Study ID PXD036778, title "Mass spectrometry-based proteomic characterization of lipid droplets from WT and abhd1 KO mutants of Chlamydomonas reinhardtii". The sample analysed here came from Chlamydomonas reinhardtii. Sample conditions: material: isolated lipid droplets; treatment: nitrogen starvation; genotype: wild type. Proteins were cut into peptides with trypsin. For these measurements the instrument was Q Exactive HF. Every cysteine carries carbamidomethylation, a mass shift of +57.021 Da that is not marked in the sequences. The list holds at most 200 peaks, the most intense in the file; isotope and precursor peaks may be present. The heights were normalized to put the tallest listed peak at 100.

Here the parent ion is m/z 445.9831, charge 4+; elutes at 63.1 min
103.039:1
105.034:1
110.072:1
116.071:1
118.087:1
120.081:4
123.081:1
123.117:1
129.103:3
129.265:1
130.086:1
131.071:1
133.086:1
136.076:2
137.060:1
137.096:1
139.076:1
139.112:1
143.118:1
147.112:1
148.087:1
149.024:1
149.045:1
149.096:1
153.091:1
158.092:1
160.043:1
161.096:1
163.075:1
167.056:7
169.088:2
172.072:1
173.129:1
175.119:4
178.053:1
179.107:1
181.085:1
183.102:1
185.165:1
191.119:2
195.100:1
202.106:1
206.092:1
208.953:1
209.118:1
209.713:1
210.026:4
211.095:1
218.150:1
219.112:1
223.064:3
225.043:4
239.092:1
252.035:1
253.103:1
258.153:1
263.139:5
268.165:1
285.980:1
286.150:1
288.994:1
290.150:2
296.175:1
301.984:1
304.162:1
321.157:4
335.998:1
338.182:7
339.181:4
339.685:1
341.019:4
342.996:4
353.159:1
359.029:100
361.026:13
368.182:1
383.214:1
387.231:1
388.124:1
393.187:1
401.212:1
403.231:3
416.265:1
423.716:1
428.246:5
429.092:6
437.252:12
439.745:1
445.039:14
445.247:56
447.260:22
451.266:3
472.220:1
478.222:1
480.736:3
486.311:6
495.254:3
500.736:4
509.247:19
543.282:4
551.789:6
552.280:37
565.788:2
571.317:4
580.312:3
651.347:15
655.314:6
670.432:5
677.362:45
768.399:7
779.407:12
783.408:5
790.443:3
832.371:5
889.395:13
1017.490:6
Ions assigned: 175.119 -> y1 +R, 338.182 -> y2 +Y, 437.252 -> y3 +V, 552.280 -> y4 +D, 651.347 -> y5 +V, 286.150 -> b6²⁺, 423.716 -> b8²⁺ +QF, 480.736 -> b9²⁺ +N, 1017.490 -> b10 +G, 509.247 -> b10²⁺, 565.788 -> b11²⁺ +L, 158.092 -> y1-NH3, 321.157 -> y2-NH3, 472.220 -> b9-NH3²⁺, 500.736 -> b10-NH3²⁺, 172.072 -> int. GGG, 120.081 -> imm. F, 136.076 -> imm. Y
ID: KGGGDRQFNGLVDVYR
ID confidence: firm
Next best: none found
Modifications: none; Formula: C77H121N25O24; Calculated monoisotopic mass: 1779.9016 Da; Backbone bonds with an ion: 9 of 15; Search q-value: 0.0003; Protein match: ADP,ATP carrier protein (ABT, P27080); Residues the ladder does not order: K1-R6, Q7-F8